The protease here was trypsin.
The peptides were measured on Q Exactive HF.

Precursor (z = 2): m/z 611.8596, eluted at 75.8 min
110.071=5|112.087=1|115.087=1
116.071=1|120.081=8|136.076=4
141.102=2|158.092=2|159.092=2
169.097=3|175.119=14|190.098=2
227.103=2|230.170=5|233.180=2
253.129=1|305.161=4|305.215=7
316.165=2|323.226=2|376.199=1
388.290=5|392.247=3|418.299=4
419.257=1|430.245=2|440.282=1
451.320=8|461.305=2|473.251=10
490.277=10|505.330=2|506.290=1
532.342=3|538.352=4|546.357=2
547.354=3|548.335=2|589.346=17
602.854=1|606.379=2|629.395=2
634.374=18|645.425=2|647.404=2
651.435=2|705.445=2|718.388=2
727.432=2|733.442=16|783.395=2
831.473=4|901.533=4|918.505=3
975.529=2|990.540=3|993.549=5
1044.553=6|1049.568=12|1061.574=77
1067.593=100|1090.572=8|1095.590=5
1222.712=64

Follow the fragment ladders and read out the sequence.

With a charge of 2+, the precursor at m/z 611.8596 amounts to 1221.705 Da as a neutral molecule.

The y series is read from the C-terminus and starts from water plus a proton (19.018):
y1 175.119: +156.101 = R
y ion 490.277: +315.158 = a gap, not read here
y ion 589.346: +99.069 = V
y ion 718.388: +129.042 = E
y ion 831.473: +113.085 = L/I
Step from the last y ion to MH+: 391.24 = S with the terminal +304.21

b series, reading in from the N-terminus, initial value a proton (1.007):
b1 392.247: +391.240 = S with the terminal +304.21
b2 505.330: +113.083 = L/I
b3 634.374: +129.044 = E
b4 733.442: +99.068 = V
b6 901.533: +168.091 = perhaps A + P (order unknown)
Interval from the last b ion to the full peptide (MH+ less H2O): 303.17 = perhaps F + R (order unknown)

From b 901.533, y 175.119 and the neutral mass: 147.07 = F

Combined: [TMTpro]-SLEV[gap 168.091]FR. These steps give only the mass of each gap. L is written for L/I.

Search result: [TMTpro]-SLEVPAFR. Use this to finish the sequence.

Gap 168.091 -> PA (168.090)
The whole peptide comes to 1221.704 Da, against 1221.705 measured.

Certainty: near certain, 99%
Explained peaks: 112.087 is Imm-R-NH3 | 120.081 is Imm-F | 158.092 is y1-NH3 | 175.119 is y1 | 305.161 is y2-NH3 | 305.215 is whole tag | 316.165 is int. PAF | 376.199 is y3-NH3 | 392.247 is b1 | 473.251 is y4-NH3 | 490.277 is y4 | 505.330 is b2 | 589.346 is y5 | 602.854 is parent-H2O 2+ | 606.379 is a3 | 634.374 is b3 | 705.445 is a4 | 718.388 is y6 | 733.442 is b4 | 831.473 is y7 | 901.533 is b6 | 1222.712 is parent